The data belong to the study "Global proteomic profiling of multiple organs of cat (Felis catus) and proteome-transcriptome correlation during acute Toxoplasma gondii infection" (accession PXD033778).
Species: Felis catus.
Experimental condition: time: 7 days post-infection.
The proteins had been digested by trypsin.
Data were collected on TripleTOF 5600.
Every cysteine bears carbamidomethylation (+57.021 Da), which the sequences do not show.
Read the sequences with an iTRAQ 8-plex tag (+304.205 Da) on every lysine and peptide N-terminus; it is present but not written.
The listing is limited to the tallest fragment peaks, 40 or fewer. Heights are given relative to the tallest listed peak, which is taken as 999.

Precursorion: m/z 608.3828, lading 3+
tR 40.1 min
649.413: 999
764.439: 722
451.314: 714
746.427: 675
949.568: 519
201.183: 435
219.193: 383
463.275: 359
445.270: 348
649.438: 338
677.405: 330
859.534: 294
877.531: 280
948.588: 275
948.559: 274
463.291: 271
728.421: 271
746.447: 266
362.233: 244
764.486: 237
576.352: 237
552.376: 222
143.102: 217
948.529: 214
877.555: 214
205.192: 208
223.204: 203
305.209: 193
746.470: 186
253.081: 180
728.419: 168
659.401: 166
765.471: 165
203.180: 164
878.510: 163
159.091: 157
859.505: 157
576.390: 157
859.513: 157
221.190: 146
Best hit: GTLTSLALLPTK (prob. 99%)
Modifications: only the fixed ones; Error: -6.8 ppm; Explained intensity: 50%; Cleavages seen: 10 of 11; Protein: BEACH domain-containing protein (WDR81, A0ABI8AJJ9); Measured neutral mass: 1822.127 Da; Order not fixed by the main ion series: none
Annotated peaks: cleaved tag (305.21); b1 (362.23); b2-H2O (445.27); y1 (451.31); b2 (463.28); y2 (552.38); b3 (576.35); y3 (649.41); b4-H2O (659.40); b4 (677.41); b5-H2O (746.43); b5 (764.44); b6-H2O (859.51); b6 (877.53); b7 (948.56)